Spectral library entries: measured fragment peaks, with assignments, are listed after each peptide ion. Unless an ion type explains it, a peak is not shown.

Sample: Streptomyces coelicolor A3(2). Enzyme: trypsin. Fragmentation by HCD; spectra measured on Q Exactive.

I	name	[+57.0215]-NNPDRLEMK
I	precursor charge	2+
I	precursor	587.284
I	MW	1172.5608
#;mz;Rel. Int.;ion
1;102.05;5;imm(E)
2;104.05;17;imm(M)
3;129.10;65;y1-18
4;130.09;44;y1-17
5;144.08;18;a1
6;147.11;46;y1
7;269.09;18;b2-17
8;278.15;38;y2
9;286.11;17;b2
10;369.19;12;int(PDR)
11;399.23;4;int(RLE)
12;444.73;11;y7(2+)
13;611.31;25;int(PDRLE)
14;654.29;6;b5
15;659.35;4;y5-17
16;676.38;20;y5
17;742.35;11;int(PDRLEM)
18;791.41;4;y6
19;868.42;22;a7
20;870.44;14;y7-18
21;871.43;15;y7-17
22;879.39;6;b7-17
23;888.45;100;y7
24;896.42;37;b7
25;999.46;9;a8
26;1002.50;5;y8
27;1027.46;4;b8
$$$$
Reliability: 0.85

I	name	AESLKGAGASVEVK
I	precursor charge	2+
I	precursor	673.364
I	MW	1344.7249
#;mz;Rel. Int.;ion
1;102.05;8;imm(E)
2;129.10;100;y1-18
3;130.09;28;y1-17
4;147.11;38;y1
5;173.09;21;a2
6;201.09;44;b2
7;228.17;6;y2-18
8;246.18;30;y2
9;270.11;38;b3-18
10;288.12;31;b3
11;357.21;7;y3-18
12;383.19;5;b4-18
13;473.27;5;y10(2+)
14;561.32;7;y5
15;586.31;7;b6
16;689.38;6;y7
17;817.43;41;y9
18;872.44;8;b10
19;945.53;16;y10
20;1100.54;7;b12
$$$$
Reliability: 0.99

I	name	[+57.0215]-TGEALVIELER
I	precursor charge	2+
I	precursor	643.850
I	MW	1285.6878
#;mz;Rel. Int.;ion
1;102.05;28;imm(E)
2;131.08;49;a1
3;159.08;22;b1
4;175.12;88;y1
5;185.13;21;int(AL)
6;185.16;17;int(LV-28)
7;187.07;19;int(GE)
8;198.09;46;b2-18
9;201.09;17;int(EA)
10;213.16;14;int(LV)
11;215.14;45;int(IE-28)
12;216.10;85;b2
13;243.13;25;int(IE)
14;284.20;18;int(ALV)
15;304.16;24;y2
16;345.14;21;b3
17;416.17;68;b4
18;417.24;17;y3
19;455.28;13;int(LVIE)
20;546.28;20;y4
21;659.37;89;y5
22;758.44;100;y6
23;871.51;58;y7
24;942.56;86;y8
25;1128.62;22;y10
$$$$
Reliability: 0.90